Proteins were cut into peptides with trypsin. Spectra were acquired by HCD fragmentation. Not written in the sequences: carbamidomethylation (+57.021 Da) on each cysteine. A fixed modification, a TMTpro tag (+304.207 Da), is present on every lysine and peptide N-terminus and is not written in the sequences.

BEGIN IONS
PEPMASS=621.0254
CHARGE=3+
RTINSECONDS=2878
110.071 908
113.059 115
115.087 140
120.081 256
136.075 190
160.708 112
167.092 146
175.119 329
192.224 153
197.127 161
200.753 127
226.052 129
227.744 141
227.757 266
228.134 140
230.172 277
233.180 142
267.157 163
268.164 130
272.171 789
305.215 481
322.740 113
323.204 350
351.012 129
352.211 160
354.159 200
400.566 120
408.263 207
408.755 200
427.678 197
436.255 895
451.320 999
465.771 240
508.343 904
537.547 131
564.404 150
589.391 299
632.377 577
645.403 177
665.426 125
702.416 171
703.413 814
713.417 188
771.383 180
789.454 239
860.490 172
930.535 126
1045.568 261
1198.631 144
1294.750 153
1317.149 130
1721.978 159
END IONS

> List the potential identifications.
MPVALGGAASGHGK
Assignment confidence: confident, 99%

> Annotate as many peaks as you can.
ion	m/z
y1	451.320
imm(H)	110.071
y2	508.343
b1	436.255
b4	703.413
b3	632.377
tag ion	305.215
y3²⁺	323.204
y9	1045.568
y5	789.454
a1	408.263
y13²⁺	713.417
y3	645.403
y6	860.490
y4	702.416
int PV	197.127
int LGG	228.134
int PVA	268.164
b7	930.535

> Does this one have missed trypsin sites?
None were missed.

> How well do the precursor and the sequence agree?
With a calculated m/z of 621.0252, the error comes to +0.4 ppm.

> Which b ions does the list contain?
b1, b3, b4 and b7.

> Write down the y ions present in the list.
y1, y2, y3, y4, y5, y6, y9 and y13.